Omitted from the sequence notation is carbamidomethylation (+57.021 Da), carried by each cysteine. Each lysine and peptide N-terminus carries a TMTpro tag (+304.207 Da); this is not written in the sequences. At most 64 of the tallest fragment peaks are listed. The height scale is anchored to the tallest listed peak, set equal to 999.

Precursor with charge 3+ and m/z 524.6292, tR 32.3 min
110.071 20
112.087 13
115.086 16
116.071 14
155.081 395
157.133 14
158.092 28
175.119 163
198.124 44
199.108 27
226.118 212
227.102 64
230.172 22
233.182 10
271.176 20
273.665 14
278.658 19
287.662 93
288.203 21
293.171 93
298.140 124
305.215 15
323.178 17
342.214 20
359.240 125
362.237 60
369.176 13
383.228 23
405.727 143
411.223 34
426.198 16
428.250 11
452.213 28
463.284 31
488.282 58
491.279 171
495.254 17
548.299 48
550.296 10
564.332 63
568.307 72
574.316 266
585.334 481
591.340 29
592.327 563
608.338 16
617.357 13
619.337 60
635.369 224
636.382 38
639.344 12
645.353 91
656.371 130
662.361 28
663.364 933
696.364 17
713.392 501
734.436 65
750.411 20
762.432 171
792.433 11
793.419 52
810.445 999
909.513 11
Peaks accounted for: 175.12 -> y1 +R, 288.20 -> y2 +L, 359.24 -> y3 +A, 488.28 -> y4 +E, 585.33 -> y5 +P, 293.17 -> y5++, 656.37 -> y6 +A, 713.39 -> y7 +G, 810.45 -> y8 +P, 405.73 -> y8++, 909.51 -> y9 +V, 362.24 -> b1 +G, 491.28 -> b2 +E, 592.33 -> b3 +T, 663.36 -> b4 +A, 762.43 -> b5 +V, 158.09 -> y1-NH3, 271.18 -> y2-NH3, 342.21 -> y3-NH3, 568.31 -> y5-NH3, 639.34 -> y6-NH3, 696.36 -> y7-NH3, 792.43 -> y8-H2O, 793.42 -> y8-NH3, 574.32 -> b3-H2O, 645.35 -> b4-H2O, 463.28 -> a2, 564.33 -> a3, 635.37 -> a4, 734.44 -> a5, 155.08 -> internal-PG, 199.11 -> internal-PE-CO, 226.12 -> internal-PGA, 227.10 -> internal-PE, 298.14 -> internal-APE, 369.18 -> internal-APEA, 411.22 -> internal-PEAL, 452.21 -> internal-PGAPE, 112.09 -> imm R-NH3, 305.22 -> whole tag
ID: GETAVPGAPEALR
Chance of being right: 0.99
Precursor error: +1.1 ppm
Matched intensity: 91%
Bond coverage: 12 of 12
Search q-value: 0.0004
Protein's organism: Homo sapiens

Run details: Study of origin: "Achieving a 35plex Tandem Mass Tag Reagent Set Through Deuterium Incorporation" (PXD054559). The sample was sourced from Homo sapiens. Conditions of this sample: material: cells. Cleaved with trypsin. Peptides were fragmented with HCD.